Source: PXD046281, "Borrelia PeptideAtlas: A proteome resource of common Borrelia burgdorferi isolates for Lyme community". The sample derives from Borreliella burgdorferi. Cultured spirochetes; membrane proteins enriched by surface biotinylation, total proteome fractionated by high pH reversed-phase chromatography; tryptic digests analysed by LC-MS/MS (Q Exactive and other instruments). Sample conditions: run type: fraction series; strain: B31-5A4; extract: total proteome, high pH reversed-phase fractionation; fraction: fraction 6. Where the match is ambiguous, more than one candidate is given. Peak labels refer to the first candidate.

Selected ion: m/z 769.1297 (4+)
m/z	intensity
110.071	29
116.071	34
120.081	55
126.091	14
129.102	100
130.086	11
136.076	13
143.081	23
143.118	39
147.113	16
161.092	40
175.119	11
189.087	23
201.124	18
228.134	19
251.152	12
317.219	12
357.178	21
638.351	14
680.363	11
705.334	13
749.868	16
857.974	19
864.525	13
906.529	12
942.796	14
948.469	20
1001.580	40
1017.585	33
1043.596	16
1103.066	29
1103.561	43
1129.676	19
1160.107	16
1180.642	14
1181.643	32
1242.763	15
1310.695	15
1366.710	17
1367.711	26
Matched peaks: nothing assigned
Peptide call: no reliable match
Neutral mass: 3072.490 Da